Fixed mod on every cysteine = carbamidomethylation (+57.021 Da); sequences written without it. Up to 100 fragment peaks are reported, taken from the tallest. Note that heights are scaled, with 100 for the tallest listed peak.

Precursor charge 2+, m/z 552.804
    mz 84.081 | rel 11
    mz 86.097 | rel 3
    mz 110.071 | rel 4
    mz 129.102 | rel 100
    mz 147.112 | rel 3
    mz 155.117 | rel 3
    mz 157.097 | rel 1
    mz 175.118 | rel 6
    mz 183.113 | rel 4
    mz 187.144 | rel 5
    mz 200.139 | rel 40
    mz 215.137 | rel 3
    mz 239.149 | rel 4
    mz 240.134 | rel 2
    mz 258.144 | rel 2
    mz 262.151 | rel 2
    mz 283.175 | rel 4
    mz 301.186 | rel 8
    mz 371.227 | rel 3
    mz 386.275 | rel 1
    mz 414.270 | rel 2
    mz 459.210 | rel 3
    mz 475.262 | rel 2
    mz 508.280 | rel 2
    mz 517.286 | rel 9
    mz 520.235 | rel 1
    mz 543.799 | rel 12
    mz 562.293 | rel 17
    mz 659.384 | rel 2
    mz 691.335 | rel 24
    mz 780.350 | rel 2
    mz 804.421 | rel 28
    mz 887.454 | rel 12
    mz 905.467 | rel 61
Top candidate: AKTLESNVSR, confident, 99%
Chemical formula: C45H81N15O17 | Organism: Nasonia vitripennis | Measured neutral mass: 1103.593 Da | Order not shown by the fragments: N7-V8
Fragment annotation:
mz,ion
84.081,K-NH3 immonium
86.097,L/I immonium
175.118,y1
183.113,b2-NH3
187.144,int(TL-CO)
200.139,b2
215.137,int(TL)
262.151,y2
283.175,b3-H2O
301.186,b3
386.275,a4
414.270,b4
475.262,y4
508.280,y9-H2O²⁺
517.286,y9²⁺
543.799,precursor-H2O²⁺
562.293,y5
691.335,y6
804.421,y7
887.454,y8-H2O
905.467,y8

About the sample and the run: The material is from Nasonia vitripennis. Digestion: trypsin. Which instrument? Q Exactive HF.